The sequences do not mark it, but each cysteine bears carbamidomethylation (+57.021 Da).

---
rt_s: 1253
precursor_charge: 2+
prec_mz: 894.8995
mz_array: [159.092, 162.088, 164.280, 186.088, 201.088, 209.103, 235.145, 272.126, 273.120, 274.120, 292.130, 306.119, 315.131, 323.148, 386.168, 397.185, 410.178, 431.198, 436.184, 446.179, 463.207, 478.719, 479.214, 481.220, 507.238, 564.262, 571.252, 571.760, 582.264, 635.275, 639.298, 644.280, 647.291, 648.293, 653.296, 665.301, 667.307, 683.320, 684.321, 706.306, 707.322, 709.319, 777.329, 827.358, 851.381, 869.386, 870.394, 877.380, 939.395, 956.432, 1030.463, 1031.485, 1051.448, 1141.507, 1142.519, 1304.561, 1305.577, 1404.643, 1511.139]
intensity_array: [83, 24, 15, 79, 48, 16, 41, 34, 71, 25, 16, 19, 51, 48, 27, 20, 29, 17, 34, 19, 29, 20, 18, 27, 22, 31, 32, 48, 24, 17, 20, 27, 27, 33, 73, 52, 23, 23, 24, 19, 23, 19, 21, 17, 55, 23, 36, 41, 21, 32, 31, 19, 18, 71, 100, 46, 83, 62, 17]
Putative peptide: not identified
Neutral mass: 1787.784 Da

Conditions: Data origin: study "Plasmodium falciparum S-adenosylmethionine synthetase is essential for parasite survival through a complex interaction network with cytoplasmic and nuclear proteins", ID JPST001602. Recorded for this sample: organism: Plasmodium falciparum; strain: NF54; extract: streptavidin pull-down of biotinylated proteins; method: nanoLC-MS/MS Orbitrap Exploris 480 DDA positive mode. Proteins were digested with trypsin. Method used for fragmentation: HCD.